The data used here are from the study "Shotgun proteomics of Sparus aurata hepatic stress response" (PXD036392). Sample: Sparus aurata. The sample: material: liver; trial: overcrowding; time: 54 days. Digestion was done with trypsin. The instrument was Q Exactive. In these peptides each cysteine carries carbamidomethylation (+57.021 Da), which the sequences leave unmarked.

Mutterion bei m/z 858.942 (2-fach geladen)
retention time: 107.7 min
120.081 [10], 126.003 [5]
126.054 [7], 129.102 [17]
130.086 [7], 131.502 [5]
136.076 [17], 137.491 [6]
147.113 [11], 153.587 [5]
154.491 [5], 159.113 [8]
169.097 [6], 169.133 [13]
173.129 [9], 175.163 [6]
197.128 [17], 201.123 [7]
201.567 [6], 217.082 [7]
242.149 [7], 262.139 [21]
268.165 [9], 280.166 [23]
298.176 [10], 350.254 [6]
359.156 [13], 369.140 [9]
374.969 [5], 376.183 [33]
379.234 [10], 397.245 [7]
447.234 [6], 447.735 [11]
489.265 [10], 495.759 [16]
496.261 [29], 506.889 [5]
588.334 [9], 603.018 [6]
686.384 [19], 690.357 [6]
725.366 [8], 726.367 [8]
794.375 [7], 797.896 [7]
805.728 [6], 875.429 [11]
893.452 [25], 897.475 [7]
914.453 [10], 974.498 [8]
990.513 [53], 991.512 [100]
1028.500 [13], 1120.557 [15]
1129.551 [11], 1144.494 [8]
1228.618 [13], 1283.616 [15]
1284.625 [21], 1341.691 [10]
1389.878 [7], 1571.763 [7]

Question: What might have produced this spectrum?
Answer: TEDLRDAINTVINDK
Conf.: confident

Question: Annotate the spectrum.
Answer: y1-H2O = 129.102, y1-NH3 = 130.086, y1 = 147.113, y2 = 262.139, y3-NH3 = 359.156, y3 = 376.183, y4 = 489.265, y5 = 588.334, y12 2+ = 686.384, b8 = 914.453, b9 = 1028.500, b10 = 1129.551, b11 = 1228.618, b12 = 1341.691